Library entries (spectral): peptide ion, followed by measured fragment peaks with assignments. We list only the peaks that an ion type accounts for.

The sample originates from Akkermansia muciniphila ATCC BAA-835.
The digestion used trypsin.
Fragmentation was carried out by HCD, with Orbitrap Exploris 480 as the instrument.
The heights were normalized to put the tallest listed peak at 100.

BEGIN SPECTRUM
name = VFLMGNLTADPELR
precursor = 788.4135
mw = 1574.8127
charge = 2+
{"mz": 104.053, "int": 12} <M immonium>
{"mz": 120.081, "int": 16} <F immonium>
{"mz": 175.119, "int": 17} <y_1>
{"mz": 219.149, "int": 32} <a_2>
{"mz": 247.144, "int": 67} <b_2>
{"mz": 288.202, "int": 10} <y_2>
{"mz": 360.228, "int": 31} <b_3>
{"mz": 514.298, "int": 100} <y_4>
{"mz": 629.327, "int": 12} <y_5>
{"mz": 700.362, "int": 20} <y_6>
{"mz": 801.412, "int": 53} <y_7>
{"mz": 914.496, "int": 21} <y_8>
{"mz": 1028.529, "int": 17} <y_9>
{"mz": 1085.560, "int": 56} <y_10>
{"mz": 1216.599, "int": 39} <y_11>
{"mz": 1329.674, "int": 14} <y_12>
END SPECTRUM
Match confidence: 0.99

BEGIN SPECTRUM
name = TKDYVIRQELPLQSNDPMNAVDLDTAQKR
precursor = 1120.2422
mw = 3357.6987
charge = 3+
{"mz": 175.119, "int": 14} <y_1>
{"mz": 230.149, "int": 5} <b_2>
{"mz": 339.202, "int": 10} <internal PLQ>
{"mz": 343.143, "int": 6} <internal PMN>
{"mz": 345.177, "int": 7} <b_3>
{"mz": 414.179, "int": 7} <internal PMNA>
{"mz": 445.165, "int": 6} <internal QSND>
{"mz": 603.357, "int": 33} <y_5>
{"mz": 607.306, "int": 6} <b_5>
{"mz": 615.828, "int": 8} <y_11²⁺>
{"mz": 623.841, "int": 10} <b_10²⁺>
{"mz": 655.305, "int": 29} <internal PLQSND>
{"mz": 672.371, "int": 11} <b_11²⁺>
{"mz": 718.384, "int": 16} <y_6>
{"mz": 720.392, "int": 6} <b_6>
{"mz": 721.365, "int": 9} <y_13-NH3²⁺>
{"mz": 728.912, "int": 9} <b_12²⁺>
{"mz": 729.872, "int": 100} <y_13²⁺>
{"mz": 787.390, "int": 9} <y_14²⁺>
{"mz": 792.941, "int": 21} <b_13²⁺>
{"mz": 831.469, "int": 29} <y_7>
{"mz": 836.457, "int": 6} <b_14²⁺>
{"mz": 876.491, "int": 6} <b_7>
{"mz": 887.928, "int": 12} <y_16²⁺>
{"mz": 893.478, "int": 6} <b_15²⁺>
{"mz": 942.485, "int": 9} <b_16-NH3²⁺>
{"mz": 943.442, "int": 9} <y_17-NH3²⁺>
{"mz": 946.495, "int": 46} <y_8>
{"mz": 950.991, "int": 52} <b_16²⁺>
{"mz": 1045.562, "int": 36} <y_9>
{"mz": 1048.508, "int": 12} <y_19-NH3²⁺>
{"mz": 1057.026, "int": 53} <y_19²⁺>
{"mz": 1065.044, "int": 6} <b_18²⁺>
{"mz": 1113.575, "int": 10} <y_20²⁺>
{"mz": 1114.235, "int": 14} <precursor-H2O³⁺>
{"mz": 1114.562, "int": 62} <precursor-NH3³⁺>
{"mz": 1116.598, "int": 23} <y_10>
{"mz": 1122.049, "int": 8} <b_19²⁺>
{"mz": 1133.597, "int": 20} <b_9>
{"mz": 1157.584, "int": 13} <b_20²⁺>
{"mz": 1207.110, "int": 7} <b_21²⁺>
{"mz": 1230.647, "int": 23} <y_11>
{"mz": 1246.678, "int": 72} <b_10>
{"mz": 1264.625, "int": 6} <b_22²⁺>
{"mz": 1361.692, "int": 6} <y_12>
{"mz": 1456.819, "int": 11} <b_12>
{"mz": 1458.739, "int": 50} <y_13>
{"mz": 1584.875, "int": 6} <b_13>
{"mz": 1900.973, "int": 14} <b_16>
END SPECTRUM
Match confidence: 0.99

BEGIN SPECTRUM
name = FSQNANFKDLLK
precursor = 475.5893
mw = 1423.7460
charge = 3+
{"mz": 101.071, "int": 4} <Q immonium>
{"mz": 120.081, "int": 100} <F immonium>
{"mz": 129.102, "int": 10} <y_1-H2O>
{"mz": 130.086, "int": 7} <y_1-NH3>
{"mz": 147.113, "int": 13} <y_1>
{"mz": 158.093, "int": 1} <internal NA-CO>
{"mz": 186.088, "int": 2} <internal NA>
{"mz": 198.088, "int": 2} <internal SQ-H2O>
{"mz": 207.113, "int": 14} <a_2>
{"mz": 216.098, "int": 9} <internal SQ>
{"mz": 235.108, "int": 5} <b_2>
{"mz": 243.109, "int": 1} <internal QN>
{"mz": 260.196, "int": 4} <y_2>
{"mz": 330.140, "int": 2} <internal SQN>
{"mz": 373.282, "int": 4} <y_3>
{"mz": 401.180, "int": 2} <internal SQNA>
{"mz": 439.260, "int": 2} <y_7²⁺>
{"mz": 470.297, "int": 2} <y_4-H2O>
{"mz": 488.309, "int": 5} <y_4>
{"mz": 523.285, "int": 1} <y_9-NH3²⁺>
{"mz": 531.800, "int": 7} <y_9²⁺>
{"mz": 586.825, "int": 8} <y_10-H2O²⁺>
{"mz": 587.319, "int": 17} <y_10-NH3²⁺>
{"mz": 595.830, "int": 3} <y_10²⁺>
{"mz": 616.405, "int": 4} <y_5>
{"mz": 630.836, "int": 3} <y_11-NH3²⁺>
{"mz": 639.345, "int": 18} <y_11²⁺>
{"mz": 763.473, "int": 6} <y_6>
{"mz": 860.487, "int": 2} <y_7-NH3>
{"mz": 877.513, "int": 7} <y_7>
{"mz": 948.556, "int": 7} <y_8>
{"mz": 1045.573, "int": 3} <y_9-NH3>
{"mz": 1062.599, "int": 10} <y_9>
END SPECTRUM
Match confidence: 0.99

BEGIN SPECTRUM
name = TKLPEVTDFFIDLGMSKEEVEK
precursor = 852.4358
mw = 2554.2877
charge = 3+
{"mz": 104.053, "int": 6} <M immonium>
{"mz": 120.081, "int": 23} <F immonium>
{"mz": 129.102, "int": 68} <y_1-H2O>
{"mz": 147.113, "int": 7} <y_1>
{"mz": 212.140, "int": 6} <b_2-H2O>
{"mz": 227.103, "int": 16} <internal PE>
{"mz": 230.150, "int": 54} <b_2>
{"mz": 276.155, "int": 6} <y_2>
{"mz": 325.223, "int": 24} <b_3-H2O>
{"mz": 326.172, "int": 14} <internal PEV>
{"mz": 343.234, "int": 62} <b_3>
{"mz": 542.246, "int": 14} <internal PEVTD>
{"mz": 575.292, "int": 8} <y_10²⁺>
{"mz": 633.310, "int": 8} <y_5>
{"mz": 689.315, "int": 10} <internal PEVTDF>
{"mz": 738.357, "int": 18} <y_19³⁺>
{"mz": 848.432, "int": 13} <y_7>
{"mz": 944.461, "int": 12} <y_16²⁺>
{"mz": 979.482, "int": 7} <y_8>
{"mz": 993.993, "int": 13} <y_17²⁺>
{"mz": 1036.502, "int": 33} <y_9>
{"mz": 1058.518, "int": 6} <y_18²⁺>
{"mz": 1098.038, "int": 8} <y_19-H2O²⁺>
{"mz": 1107.045, "int": 100} <y_19²⁺>
{"mz": 1149.582, "int": 18} <y_10>
{"mz": 1163.579, "int": 25} <y_20²⁺>
{"mz": 1178.606, "int": 9} <b_10>
{"mz": 1264.612, "int": 26} <y_11>
{"mz": 1377.690, "int": 17} <y_12>
{"mz": 1524.752, "int": 9} <y_13>
END SPECTRUM
Match confidence: 0.99

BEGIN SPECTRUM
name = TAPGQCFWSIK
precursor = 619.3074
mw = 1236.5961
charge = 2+
{"mz": 101.071, "int": 9} <Q immonium>
{"mz": 120.081, "int": 9} <F immonium>
{"mz": 129.102, "int": 21} <y_1-H2O>
{"mz": 130.087, "int": 4} <y_1-NH3>
{"mz": 145.097, "int": 26} <a_2>
{"mz": 147.113, "int": 13} <y_1>
{"mz": 155.081, "int": 10} <b_2-H2O>
{"mz": 159.093, "int": 4} <W immonium>
{"mz": 173.092, "int": 12} <b_2>
{"mz": 201.124, "int": 3} <internal SI>
{"mz": 260.199, "int": 3} <y_2>
{"mz": 283.140, "int": 9} <internal PGQ>
{"mz": 347.228, "int": 9} <y_3>
{"mz": 386.152, "int": 5} <internal PGQC>
{"mz": 447.225, "int": 3} <y_7-H2O²⁺>
{"mz": 524.748, "int": 12} <y_9-NH3²⁺>
{"mz": 533.262, "int": 100} <y_9²⁺>
{"mz": 680.377, "int": 6} <y_5>
{"mz": 719.294, "int": 5} <internal PGQCFW>
{"mz": 783.386, "int": 17} <y_6>
{"mz": 911.448, "int": 15} <y_7>
{"mz": 951.439, "int": 4} <y_8-NH3>
{"mz": 968.465, "int": 52} <y_8>
{"mz": 1065.519, "int": 29} <y_9>
END SPECTRUM
Match confidence: 0.99